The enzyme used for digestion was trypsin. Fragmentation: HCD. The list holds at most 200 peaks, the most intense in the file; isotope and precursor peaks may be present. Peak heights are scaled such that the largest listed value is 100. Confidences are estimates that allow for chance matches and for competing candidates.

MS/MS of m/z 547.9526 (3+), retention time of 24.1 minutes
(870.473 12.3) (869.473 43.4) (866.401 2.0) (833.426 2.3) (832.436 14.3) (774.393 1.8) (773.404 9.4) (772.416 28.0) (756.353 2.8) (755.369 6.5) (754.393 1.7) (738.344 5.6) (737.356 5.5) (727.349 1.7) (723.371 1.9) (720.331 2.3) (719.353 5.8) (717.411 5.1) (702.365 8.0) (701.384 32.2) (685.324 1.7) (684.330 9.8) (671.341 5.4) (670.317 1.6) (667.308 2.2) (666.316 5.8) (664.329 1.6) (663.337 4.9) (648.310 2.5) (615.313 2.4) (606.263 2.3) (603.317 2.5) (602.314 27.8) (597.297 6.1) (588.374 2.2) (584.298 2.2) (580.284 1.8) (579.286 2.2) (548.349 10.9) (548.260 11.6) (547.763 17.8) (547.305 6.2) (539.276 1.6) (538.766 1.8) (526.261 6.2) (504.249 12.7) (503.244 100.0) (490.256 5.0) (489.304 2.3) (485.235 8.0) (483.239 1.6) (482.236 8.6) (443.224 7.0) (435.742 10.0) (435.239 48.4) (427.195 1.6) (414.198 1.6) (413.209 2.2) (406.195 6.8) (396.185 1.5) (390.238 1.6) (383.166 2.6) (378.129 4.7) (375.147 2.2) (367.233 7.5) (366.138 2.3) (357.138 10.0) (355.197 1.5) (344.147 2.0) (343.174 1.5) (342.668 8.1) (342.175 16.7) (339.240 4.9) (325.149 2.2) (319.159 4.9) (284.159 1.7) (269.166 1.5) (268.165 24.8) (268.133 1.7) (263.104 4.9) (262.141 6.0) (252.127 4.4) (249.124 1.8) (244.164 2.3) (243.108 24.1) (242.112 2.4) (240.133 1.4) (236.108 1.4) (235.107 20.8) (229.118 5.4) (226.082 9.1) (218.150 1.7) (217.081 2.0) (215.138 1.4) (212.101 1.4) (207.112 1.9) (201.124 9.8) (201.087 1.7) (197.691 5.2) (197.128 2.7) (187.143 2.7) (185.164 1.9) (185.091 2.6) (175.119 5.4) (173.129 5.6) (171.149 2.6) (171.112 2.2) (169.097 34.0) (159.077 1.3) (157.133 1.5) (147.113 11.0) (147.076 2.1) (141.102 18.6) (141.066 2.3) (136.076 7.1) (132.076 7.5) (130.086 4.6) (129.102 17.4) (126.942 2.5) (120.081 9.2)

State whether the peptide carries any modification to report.
No.

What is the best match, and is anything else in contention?
1. NQVTTASAPAVVPSGDK 0.99

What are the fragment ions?
129.102 is y1-H2O | 130.086 is y1-NH3 | 141.066 is internal-AS-H2O | 141.102 is internal-AP-CO | 147.113 is y1 | 159.077 is internal-AS | 169.097 is internal-AP | 171.112 is internal-AV | 173.129 is internal-VT-CO | 185.091 is internal-PS | 197.128 is internal-VP | 201.124 is internal-VT | 226.082 is b2-NH3 | 240.133 is internal-APA | 242.112 is internal-PSG | 243.108 is b2 | 252.127 is y5 2+ | 262.141 is y2 | 268.165 is internal-PAV | 269.166 is internal-PAV iso1 | 284.159 is internal-VPS | 319.159 is y3 | 325.149 is b3-NH3 | 342.175 is b3 | 357.138 is internal-PSGD | 367.233 is internal-PAVV | 406.195 is y4 | 435.239 is y9 2+ | 435.742 is y9 2+ iso1 | 443.224 is b4 | 485.235 is y5-H2O | 503.244 is y5 | 504.249 is y5 iso1 | 526.261 is b5-H2O | 584.298 is y6-H2O | 597.297 is b6-H2O | 602.314 is y6 | 603.317 is y6 iso1 | 615.313 is b6 | 684.330 is b7-H2O | 685.324 is b7-NH3 | 701.384 is y7 | 755.369 is b8-H2O | 756.353 is b8-NH3 | 772.416 is y8 | 869.473 is y9 | 870.473 is y9 iso1

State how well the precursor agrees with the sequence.
The mass error is -0.6 ppm, as the calculated m/z is 547.9529.